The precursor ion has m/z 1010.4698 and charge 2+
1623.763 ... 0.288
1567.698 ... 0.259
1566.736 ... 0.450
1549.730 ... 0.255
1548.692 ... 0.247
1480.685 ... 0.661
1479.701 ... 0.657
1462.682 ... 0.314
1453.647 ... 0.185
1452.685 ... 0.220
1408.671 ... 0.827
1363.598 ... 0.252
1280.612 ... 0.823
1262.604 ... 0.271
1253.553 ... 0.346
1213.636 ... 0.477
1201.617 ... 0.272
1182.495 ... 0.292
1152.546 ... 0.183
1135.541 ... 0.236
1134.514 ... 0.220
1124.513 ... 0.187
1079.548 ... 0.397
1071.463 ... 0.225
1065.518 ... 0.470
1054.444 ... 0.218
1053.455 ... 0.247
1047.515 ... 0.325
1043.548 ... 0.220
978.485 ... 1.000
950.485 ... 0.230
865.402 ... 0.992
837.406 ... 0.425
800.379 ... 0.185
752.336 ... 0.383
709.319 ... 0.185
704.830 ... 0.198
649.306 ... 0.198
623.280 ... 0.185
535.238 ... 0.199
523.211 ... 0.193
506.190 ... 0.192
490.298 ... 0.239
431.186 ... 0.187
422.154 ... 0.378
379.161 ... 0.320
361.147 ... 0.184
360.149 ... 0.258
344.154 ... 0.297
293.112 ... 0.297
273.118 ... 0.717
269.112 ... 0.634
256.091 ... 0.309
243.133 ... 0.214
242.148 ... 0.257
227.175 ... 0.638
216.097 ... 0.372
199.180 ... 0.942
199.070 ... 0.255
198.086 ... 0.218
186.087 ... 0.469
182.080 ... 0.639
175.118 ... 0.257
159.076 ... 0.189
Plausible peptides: {"LLEGEDAHLSSQQASGQSY": "high, 99%"}
Elemental formula: C84H130N24O34 | Intensity explained: 60% | Bond coverage: 12 of 18 | Organism: Homo sapiens | Measured neutral mass: 2018.925 Da | Peptide ends: one end was not made by the enzyme
Ion assignments: 182.080 [y(1)], 269.112 [y(2)], 227.175 [b(2)], 865.402 [b(8)], 978.485 [b(9)], 1065.518 [b(10)], 1152.546 [b(11)], 1280.612 [b(12)], 1408.671 [b(13)], 704.830 [b(13)^2], 1479.701 [b(14)], 1566.736 [b(15)], 1623.763 [b(16)], 379.161 [y(3)-H2O], 523.211 [y(5)-H2O], 1047.515 [b(10)-H2O], 1262.604 [b(12)-H2O], 1462.682 [b(14)-NH3], 199.180 [a(2)], 837.406 [a(8)], 950.485 [a(9)], 159.076 [internal-AS], 186.087 [internal-GQ], 198.086 [internal-SQ-H2O], 216.097 [internal-SQ], 243.133 [internal-LE], 273.118 [internal-SGQ], 344.154 [internal-SQQ], 360.149 [internal-SGQS], 431.186 [internal-SSQQ]

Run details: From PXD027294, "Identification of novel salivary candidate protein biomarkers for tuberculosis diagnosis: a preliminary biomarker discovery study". The biological material was derived from Homo sapiens. The sample: material: saliva. Proteins were subjected to digestion with trypsin. Spectra were acquired by HCD fragmentation; the instrument was Q Exactive.